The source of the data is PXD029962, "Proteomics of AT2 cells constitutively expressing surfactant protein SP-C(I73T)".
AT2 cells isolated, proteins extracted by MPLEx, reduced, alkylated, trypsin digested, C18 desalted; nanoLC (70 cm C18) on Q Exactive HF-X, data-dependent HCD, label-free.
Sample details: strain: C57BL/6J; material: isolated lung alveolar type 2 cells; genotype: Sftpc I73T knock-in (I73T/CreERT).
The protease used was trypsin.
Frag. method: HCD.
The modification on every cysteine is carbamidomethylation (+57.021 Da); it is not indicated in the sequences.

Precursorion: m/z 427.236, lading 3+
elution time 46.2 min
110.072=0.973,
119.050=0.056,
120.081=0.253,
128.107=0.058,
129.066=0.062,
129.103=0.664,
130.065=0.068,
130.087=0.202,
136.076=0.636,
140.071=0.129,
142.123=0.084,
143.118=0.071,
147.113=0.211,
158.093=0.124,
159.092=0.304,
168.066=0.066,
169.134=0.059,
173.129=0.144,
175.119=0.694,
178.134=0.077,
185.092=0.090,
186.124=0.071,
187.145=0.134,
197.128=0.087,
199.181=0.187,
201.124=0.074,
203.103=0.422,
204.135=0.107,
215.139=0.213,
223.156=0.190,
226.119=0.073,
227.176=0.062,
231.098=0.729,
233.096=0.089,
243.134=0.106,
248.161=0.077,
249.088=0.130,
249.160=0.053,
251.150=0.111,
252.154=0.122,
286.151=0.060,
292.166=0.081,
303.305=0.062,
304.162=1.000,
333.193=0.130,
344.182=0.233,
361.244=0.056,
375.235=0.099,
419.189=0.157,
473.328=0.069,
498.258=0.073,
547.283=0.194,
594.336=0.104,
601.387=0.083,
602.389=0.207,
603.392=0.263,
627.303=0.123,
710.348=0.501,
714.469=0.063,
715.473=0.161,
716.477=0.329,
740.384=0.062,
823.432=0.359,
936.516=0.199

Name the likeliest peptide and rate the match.
1. ITELLYKDER | very strong

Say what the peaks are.
136.076,immonium Y
158.093,y1-17
175.119,y1
187.145,a2
197.128,b2-18
215.139,b2
286.151,y2-18
304.162,y2
344.182,b3
419.189,y3
547.283,y4
710.348,y5
823.432,y6
936.516,y7